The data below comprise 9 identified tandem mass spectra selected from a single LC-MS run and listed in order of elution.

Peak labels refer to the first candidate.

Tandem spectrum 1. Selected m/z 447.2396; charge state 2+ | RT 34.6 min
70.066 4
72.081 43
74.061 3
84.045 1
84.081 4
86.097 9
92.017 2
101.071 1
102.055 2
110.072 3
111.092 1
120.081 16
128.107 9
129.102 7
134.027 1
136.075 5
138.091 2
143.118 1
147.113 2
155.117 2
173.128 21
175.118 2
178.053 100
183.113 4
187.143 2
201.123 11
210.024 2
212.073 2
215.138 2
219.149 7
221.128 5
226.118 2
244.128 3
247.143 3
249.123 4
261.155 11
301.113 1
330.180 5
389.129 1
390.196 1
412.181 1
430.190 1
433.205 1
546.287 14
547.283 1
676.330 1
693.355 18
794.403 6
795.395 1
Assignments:
  147.113 y1 +K
  261.155 y2 +N
  390.196 y3 +E
  546.287 y5 +VG
  693.355 y6 +F
  794.403 y7 +T
  201.123 b2 +VT
  129.102 y1-H2O
  244.128 y2-NH3
  430.190 y4-NH3
  676.330 y6-NH3
  183.113 b2-H2O
  330.180 b3-H2O
  173.128 a2
  219.149 internal-FV-CO
  221.128 internal-TF-CO
  247.143 internal-FV
  249.123 internal-TF
  301.113 internal-GEN
  433.205 internal-FVGE
  72.081 imm(V)
  74.061 imm(T)
  84.045 imm(E-H2O)
  84.081 imm(K-NH3)
  102.055 imm(E)
  120.081 imm(F)
Interpretation: VTFVGENK, probability 99%
Chemical formula: C40H64N10O13 | Error: -0.9 ppm | Explained intensity: 55% | Cleavages seen: 6 of 7 | Protein: Polyketide cyclase/dehydrase (RAM_22755, A0A9R0U9U1) | Taxon: Amycolatopsis mediterranei

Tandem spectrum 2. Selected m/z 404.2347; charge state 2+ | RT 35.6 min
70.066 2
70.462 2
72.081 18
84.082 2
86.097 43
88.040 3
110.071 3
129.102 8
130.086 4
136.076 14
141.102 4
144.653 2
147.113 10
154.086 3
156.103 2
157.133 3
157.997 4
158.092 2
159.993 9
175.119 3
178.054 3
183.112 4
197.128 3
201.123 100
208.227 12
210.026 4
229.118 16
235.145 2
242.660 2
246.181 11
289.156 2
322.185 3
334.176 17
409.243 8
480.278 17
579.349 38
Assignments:
  147.113 y1 +K
  246.181 y2 +V
  409.243 y3 +Y
  480.278 y4 +A
  579.349 y5 +V
  229.118 b2 +DI
  129.102 y1-H2O
  130.086 y1-NH3
  88.040 a1
  201.123 a2
  334.176 internal-VAY
  72.081 imm(V)
  84.082 imm(K-NH3)
  86.097 imm(L/I)
  136.076 imm(Y)
Interpretation: DIVAYVK, probability 99%
Chemical formula: C38H62N8O11 | Error: +1.3 ppm | Explained intensity: 80% | Cleavages seen: 5 of 6 | Protein: Cytochrome bc1 complex cytochrome c subunit (RAM_11210, A0A9R0NUC5) | Taxon: Amycolatopsis mediterranei

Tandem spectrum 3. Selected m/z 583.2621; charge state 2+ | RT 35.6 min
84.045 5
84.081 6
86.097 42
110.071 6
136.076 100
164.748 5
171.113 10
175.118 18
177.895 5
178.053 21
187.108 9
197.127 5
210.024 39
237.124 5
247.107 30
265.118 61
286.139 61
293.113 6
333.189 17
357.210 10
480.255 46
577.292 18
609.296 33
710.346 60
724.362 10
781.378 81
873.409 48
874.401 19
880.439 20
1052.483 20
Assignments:
  175.118 y1 +R
  333.189 y3 +GT
  480.255 y4 +F
  609.296 y5 +E
  710.346 y6 +T
  873.409 y7 +Y
  293.113 b2 +EY
  265.118 a2
  84.045 imm(E-H2O)
  136.076 imm(Y)
Interpretation: EYYTEFGTR, probability 99%
Chemical formula: C53H72N12O18 | Error: +0.8 ppm | Explained intensity: 48% | Cleavages seen: 6 of 8 | Protein: DsbA oxidoreductase (RAM_34970, A0A9R0P391) | Taxon: Amycolatopsis mediterranei

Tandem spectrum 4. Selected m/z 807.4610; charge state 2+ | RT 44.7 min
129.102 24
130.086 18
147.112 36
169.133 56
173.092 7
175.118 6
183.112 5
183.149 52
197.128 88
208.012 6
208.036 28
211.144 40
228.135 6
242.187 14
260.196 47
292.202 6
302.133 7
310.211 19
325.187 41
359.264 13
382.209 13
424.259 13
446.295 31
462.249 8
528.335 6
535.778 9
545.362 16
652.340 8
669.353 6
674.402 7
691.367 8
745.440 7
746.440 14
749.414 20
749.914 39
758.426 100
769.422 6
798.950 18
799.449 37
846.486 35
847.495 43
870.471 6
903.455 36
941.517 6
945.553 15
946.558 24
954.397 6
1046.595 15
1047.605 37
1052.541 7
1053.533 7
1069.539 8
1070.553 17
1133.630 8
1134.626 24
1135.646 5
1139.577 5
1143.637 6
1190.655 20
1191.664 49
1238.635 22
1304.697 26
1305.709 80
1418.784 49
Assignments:
  147.112 y1 +K
  260.196 y2 +L
  359.264 y3 +V
  446.295 y4 +S
  545.362 y5 +V
  674.402 y6 +E
  745.440 y7 +A
  846.486 y8 +T
  945.553 y9 +V
  1046.595 y10 +T
  1133.630 y11 +S
  1190.655 y12 +G
  1304.697 y13 +N
  197.128 b2 +VP
  310.211 b3 +L
  424.259 b4 +N
  669.353 b7 +GST
  1069.539 b11
  129.102 y1-H2O
  130.086 y1-NH3
  242.187 y2-H2O
  528.335 y5-NH3
  749.414 y15-NH3 2+
  292.202 b3-H2O
  1238.635 b13-NH3
  169.133 a2
  798.950 p-NH3 2+
  302.133 internal-TAE
  325.187 internal-PLN
  382.209 internal-PLNG
Interpretation: VPLNGSTVTAEVSVLK, probability 99%
Chemical formula: C71H124N18O24 | Error: +2.4 ppm | Explained intensity: 46% | Cleavages seen: 14 of 15 | Protein: Organic hydroperoxide resistance protein (RAM_45515, A0A9R0P714) | Taxon: Amycolatopsis mediterranei

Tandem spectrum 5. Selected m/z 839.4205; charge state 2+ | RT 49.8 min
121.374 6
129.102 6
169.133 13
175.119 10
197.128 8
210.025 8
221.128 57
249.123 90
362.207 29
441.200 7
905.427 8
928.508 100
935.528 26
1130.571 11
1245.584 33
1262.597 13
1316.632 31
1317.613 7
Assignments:
  928.508 y10
  1130.571 y12 +SD
  1245.584 y13 +D
  1316.632 y14 +A
  249.123 b2 +TF
  362.207 b3 +L
  129.102 y1-H2O
  221.128 a2
Interpretation: TFLADSDPAAAEATGLK, probability 90%
Chemical formula: C73H116N18O27 | Error: +0.4 ppm | Explained intensity: 77% | Cleavages seen: 5 of 16 | Protein: DUF3151 domain-containing protein (RAM_46710, A0A9R0P7S9) | Taxon: Amycolatopsis mediterranei

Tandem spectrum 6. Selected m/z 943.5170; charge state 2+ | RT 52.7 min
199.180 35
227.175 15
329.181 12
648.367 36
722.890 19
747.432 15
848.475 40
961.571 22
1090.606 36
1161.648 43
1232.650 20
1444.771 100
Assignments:
  648.367 y6
  747.432 y7 +V
  848.475 y8 +T
  961.571 y9 +L
  1090.606 y10 +E
  1161.648 y11 +A
  1444.771 y14 +PDA
  722.890 y14 2+
  227.175 b2 +LI
  199.180 a2
  329.181 internal-IAGS
Interpretation: LIAGSPDAAELTVTGTTLR, probability 90%
Chemical formula: C81H140N22O29 | Error: +2.0 ppm | Explained intensity: 95% | Cleavages seen: 8 of 18 | Protein: UDP-N-acetylmuramoyl-L-alanyl-D-glutamate--2,6-diaminopimelate ligase (murE, A0A9R0UBK0) | Taxon: Amycolatopsis mediterranei

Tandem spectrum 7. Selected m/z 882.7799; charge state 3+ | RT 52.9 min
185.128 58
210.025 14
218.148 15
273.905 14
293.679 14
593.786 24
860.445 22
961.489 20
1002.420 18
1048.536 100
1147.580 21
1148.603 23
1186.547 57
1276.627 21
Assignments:
  218.148 y2 +AK
  860.445 y7
  961.489 y8 +T
  1048.536 y9 +S
  1147.580 y10 +V
  1276.627 y11 +E
  185.128 b2 +AL
  1186.547 b12
  593.786 b12 2+
Interpretation: ALADGKELGDTDLAEVSTWDEVLAK, probability 90%
Chemical formula: C115H184N28O43 | Error: +4.0 ppm | Explained intensity: 80% | Cleavages seen: 8 of 24 | Protein: Primosomal protein (RAM_04410, A0A9R0U695) | Taxon: Amycolatopsis mediterranei

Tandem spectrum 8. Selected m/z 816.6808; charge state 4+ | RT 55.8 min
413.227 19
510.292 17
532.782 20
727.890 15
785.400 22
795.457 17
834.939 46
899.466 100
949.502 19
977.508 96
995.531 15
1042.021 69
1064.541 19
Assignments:
  413.227 y3 +THR
  727.890 y13 2+
  785.400 y14 2+ +D
  834.939 y15 2+ +V
  899.466 y16 2+ +E
  977.508 y18 2+ +GV
  1042.021 y19 2+ +E
  510.292 b5
  795.457 b8 +ITA
  995.531 b10 +AE
  1064.541 b11-H2O
Interpretation: LPDALITAAESVEGVEVDAVRPYAGVLDTHR, probability 90%
Chemical formula: C143H231N39O48 | Error: +3.3 ppm | Explained intensity: 92% | Cleavages seen: 10 of 30 | Protein: ACT domain-containing protein (RAM_08490, A0A9R0NT42) | Taxon: Amycolatopsis mediterranei

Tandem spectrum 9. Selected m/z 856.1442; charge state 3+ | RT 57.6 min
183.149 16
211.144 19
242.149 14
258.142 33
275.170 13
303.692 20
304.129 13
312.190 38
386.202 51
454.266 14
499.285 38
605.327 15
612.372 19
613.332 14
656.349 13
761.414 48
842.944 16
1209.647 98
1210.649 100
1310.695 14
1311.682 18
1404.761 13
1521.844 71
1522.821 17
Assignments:
  613.332 y5
  1209.647 y11
  605.327 y11 2+
  1310.695 y12 +T
  258.142 b3 +SGL
  386.202 b4 +Q
  499.285 b5 +I
  612.372 b6 +L
  1210.649 b23 2+
  183.149 internal-PI-CO
  211.144 internal-PI
  242.149 internal-LQ
  312.190 internal-PIT
Interpretation: SGLQILLGTYPITPASDILHELSK, probability 90%
Chemical formula: C117H192N28O36 | Error: +2.1 ppm | Explained intensity: 65% | Cleavages seen: 8 of 23 | Protein: 2-oxoglutarate ferredoxin oxidoreductase subunit alpha (RAM_02775, A0A9R0NR10) | Taxon: Amycolatopsis mediterranei

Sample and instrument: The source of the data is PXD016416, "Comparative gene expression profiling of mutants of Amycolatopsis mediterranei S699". Organism of origin: Amycolatopsis mediterranei S699. Cells lysed in SDS/DTT buffer with heat-freeze cycles and bead beating, acetone/TCA precipitation, trypsin digestion (in-solution or in-gel), nanoLC C18 reversed-phase with data-dependent MS/MS on an Orbitrap. Recorded for this sample: material: cells. The proteins had been digested by trypsin. Data were collected on Q Exactive.